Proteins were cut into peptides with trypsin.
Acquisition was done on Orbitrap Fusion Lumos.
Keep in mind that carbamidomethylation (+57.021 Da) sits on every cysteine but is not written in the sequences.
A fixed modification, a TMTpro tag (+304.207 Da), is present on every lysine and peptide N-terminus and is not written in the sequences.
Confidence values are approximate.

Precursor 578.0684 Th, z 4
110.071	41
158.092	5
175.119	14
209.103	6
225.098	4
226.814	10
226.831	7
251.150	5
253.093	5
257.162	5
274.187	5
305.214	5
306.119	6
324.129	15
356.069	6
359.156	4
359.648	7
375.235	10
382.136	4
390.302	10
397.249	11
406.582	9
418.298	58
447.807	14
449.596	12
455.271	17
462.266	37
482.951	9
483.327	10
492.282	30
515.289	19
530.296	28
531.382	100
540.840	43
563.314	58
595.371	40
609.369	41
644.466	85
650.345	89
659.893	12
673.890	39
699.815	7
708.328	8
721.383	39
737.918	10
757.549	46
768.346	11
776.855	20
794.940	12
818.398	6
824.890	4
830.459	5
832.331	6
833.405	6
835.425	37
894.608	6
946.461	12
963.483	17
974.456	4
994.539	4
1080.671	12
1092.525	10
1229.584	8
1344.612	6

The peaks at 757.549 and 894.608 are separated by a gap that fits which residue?
The residue matching the gap of 137.059 is histidine (H), residue mass 137.059.

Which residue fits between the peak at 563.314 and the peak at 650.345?
Gap of 87.031 observed, consistent with residue mass 87.032 for serine (S).

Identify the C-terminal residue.
Arginine, R.

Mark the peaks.
175.12 -> y1, 274.19 -> y2, 375.24 -> y3, 462.27 -> y4, 563.31 -> y5, 650.35 -> y6, 721.38 -> y7, 835.43 -> y8, 963.48 -> y9, 1092.53 -> y10, 1229.58 -> y11, 1344.61 -> y12, 708.33 -> y13++, 776.86 -> y14++, 833.41 -> y15++, 418.30 -> b1, 531.38 -> b2, 644.47 -> b3, 757.55 -> b4, 894.61 -> b5, 447.81 -> b5++, 483.33 -> b6++, 1080.67 -> b7, 540.84 -> b7++, 609.37 -> b8++, 406.58 -> b8+++, 673.89 -> b9++, 449.60 -> b9+++, 737.92 -> b10++, 492.28 -> b10+++, 794.94 -> b11++, 530.30 -> b11+++, 830.46 -> b12++, 158.09 -> y1-NH3, 257.16 -> y2-NH3, 818.40 -> y8-NH3, 946.46 -> y9-NH3, 699.82 -> y13-NH3++, 768.35 -> y14-NH3++, 824.89 -> y15-NH3++, 390.30 -> a1, 209.10 -> internal HA, 225.10 -> internal DH-CO, 251.15 -> internal LH, 253.09 -> internal DH, 324.13 -> internal HAD, 382.14 -> internal DHE, 110.07 -> imm(H), 305.21 -> intact tag

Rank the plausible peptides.
1. ILILHADHEQNASTSTVR [0.99]

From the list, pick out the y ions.
y1, y2, y3, y4, y5, y6, y7, y8, y9, y10, y11, y12, y13, y14 and y15.

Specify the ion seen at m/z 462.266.
For m/z 462.266, the assignment is y4: the last 4 residues (STVR), charge 1+.

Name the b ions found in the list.
b1, b2, b3, b4, b5, b6, b7, b8, b9, b10, b11 and b12.

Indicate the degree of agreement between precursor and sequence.
The m/z should be 578.0688 in theory, so the error is -0.7 ppm.